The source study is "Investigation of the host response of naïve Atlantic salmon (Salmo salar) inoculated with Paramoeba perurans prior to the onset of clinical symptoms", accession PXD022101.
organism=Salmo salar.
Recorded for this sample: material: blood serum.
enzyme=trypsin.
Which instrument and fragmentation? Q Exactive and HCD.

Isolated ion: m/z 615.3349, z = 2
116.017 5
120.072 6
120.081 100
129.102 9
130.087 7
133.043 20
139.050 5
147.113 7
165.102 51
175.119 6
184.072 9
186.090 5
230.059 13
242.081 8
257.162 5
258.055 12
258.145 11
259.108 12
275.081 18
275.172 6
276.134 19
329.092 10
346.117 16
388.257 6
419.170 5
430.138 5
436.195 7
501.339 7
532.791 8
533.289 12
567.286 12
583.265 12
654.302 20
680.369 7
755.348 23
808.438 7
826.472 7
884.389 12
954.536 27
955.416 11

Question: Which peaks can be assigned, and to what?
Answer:
| m/z | ion |
|---|---|
| 120.08 | immonium F |
| 129.10 | y1-H2O |
| 130.09 | y1-NH3 |
| 147.11 | y1 |
| 257.16 | y2-H2O |
| 258.15 | y2-NH3 |
| 259.11 | b2-NH3 |
| 275.17 | y2 |
| 276.13 | b2 |
| 388.26 | y3 |
| 501.34 | y4 |
| 532.79 | y10-H2O^2 |
| 533.29 | y10-NH3^2 |
| 826.47 | y7 |
| 954.54 | y9 |

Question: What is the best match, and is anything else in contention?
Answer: FQGATSHLLQK (99%)
Probable co-eluting peptide: C(cam)NAETAFTC(cam)R (2+), giving y1 175.12, b2 275.08, b3 346.12, y3 436.20, y4 583.27, y5 654.30, y6 755.35, y7 884.39